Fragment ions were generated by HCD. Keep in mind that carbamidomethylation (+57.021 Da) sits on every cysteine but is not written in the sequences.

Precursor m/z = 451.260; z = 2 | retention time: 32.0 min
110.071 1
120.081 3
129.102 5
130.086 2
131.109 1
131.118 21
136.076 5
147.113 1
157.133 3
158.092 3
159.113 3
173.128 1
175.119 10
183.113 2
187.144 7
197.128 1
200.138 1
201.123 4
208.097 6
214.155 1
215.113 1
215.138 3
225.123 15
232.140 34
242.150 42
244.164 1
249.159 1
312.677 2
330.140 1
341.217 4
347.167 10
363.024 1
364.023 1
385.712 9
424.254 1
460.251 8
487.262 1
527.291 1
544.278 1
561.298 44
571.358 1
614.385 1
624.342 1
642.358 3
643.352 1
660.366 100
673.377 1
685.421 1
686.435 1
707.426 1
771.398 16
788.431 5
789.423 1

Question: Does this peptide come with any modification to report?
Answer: No modifications to list.

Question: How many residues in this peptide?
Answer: 8 residues.

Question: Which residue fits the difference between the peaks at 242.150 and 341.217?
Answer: The observed gap, 99.067, agrees with the residue mass of valine (V), 99.068.

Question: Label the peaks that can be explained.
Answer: 158.092: y1-NH3, 173.128: internal-VT-CO, 175.119: y1, 183.113: internal-VT-H2O, 187.144: internal-TI-CO, 197.128: internal-TI-H2O, 201.123: internal-VT, 214.155: a2, 215.113: y2-NH3, 215.138: internal-TI, 225.123: b2-NH3, 232.140: y2, 242.150: b2, 330.140: y3-NH3, 341.217: b3, 347.167: y3, 385.712: y7-H2O++, 424.254: b4-H2O, 460.251: y4, 561.298: y5, 642.358: y6-H2O, 660.366: y6, 771.398: y7-NH3, 788.431: y7

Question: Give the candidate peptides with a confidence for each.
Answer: LQVTIDGR [very high]

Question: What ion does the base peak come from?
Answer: The peak at m/z 660.366 is y6: the last 6 residues (VTIDGR), charge 1+.

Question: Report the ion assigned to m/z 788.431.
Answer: m/z 788.431 = y7; the last 7 residues (QVTIDGR), charge 1+.

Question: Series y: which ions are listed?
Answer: y1, y2, y3, y4, y5, y6 and y7.